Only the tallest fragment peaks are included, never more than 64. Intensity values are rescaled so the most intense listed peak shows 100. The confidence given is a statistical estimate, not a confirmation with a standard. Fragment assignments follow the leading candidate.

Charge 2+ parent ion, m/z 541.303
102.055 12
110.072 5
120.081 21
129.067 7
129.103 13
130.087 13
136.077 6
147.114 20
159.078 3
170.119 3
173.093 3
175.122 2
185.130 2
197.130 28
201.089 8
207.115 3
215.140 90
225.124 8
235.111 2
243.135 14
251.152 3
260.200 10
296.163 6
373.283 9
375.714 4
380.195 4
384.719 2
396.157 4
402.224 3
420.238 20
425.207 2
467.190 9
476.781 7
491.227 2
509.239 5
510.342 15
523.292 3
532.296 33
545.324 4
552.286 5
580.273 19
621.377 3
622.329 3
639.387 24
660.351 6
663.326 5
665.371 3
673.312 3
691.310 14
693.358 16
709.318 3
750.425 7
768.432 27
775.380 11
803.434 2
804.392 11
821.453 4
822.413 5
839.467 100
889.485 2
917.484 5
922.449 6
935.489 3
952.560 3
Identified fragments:
147.114 y1 +K
260.200 y2 +L
373.283 y3 +L
510.342 y4 +H
639.387 y5 +E
768.432 y6 +E
384.719 y6^2
839.467 y7 +A
420.238 y7^2
952.560 y8 +I
476.781 y8^2
243.135 b2 +EI
709.318 b6
822.413 b7 +L
935.489 b8 +L
129.103 y1-H2O
130.087 y1-NH3
621.377 y5-H2O
750.425 y6-H2O
375.714 y6-H2O^2
821.453 y7-H2O
225.124 b2-H2O
296.163 b3-H2O
425.207 b4-H2O
691.310 b6-H2O
804.392 b7-H2O
917.484 b8-H2O
102.055 a1
215.140 a2
532.296 precursor-H2O^2
173.093 AE-CO internal
185.130 IA internal
201.089 AE internal
251.152 HL internal
380.195 EHL internal
396.157 EEH internal
467.190 AEEH internal
509.239 EEHL internal
110.072 immonium H
Best hit: EIAEEHLLK
Estimated confidence: very strong
PTMs: none; Intensity explained: 76%; Bond coverage: 8 of 8; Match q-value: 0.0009; Precursor neutral mass: 1080.591 Da; Cleavage: one end was not made by the enzyme; Stretches of unproven order: none

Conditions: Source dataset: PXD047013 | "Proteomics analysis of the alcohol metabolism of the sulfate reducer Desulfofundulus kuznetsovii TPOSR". The material is from Desulfofundulus sp. TPOSR. Sample conditions: strain: TPOSR (DSM 110707); genome: GCF_011393055.1; material: cells; treatment: methanol (20 mM) as electron donor; time: mid-exponential phase. Digestion of the proteins employed trypsin. Measured on Orbitrap Exploris 480 (HCD).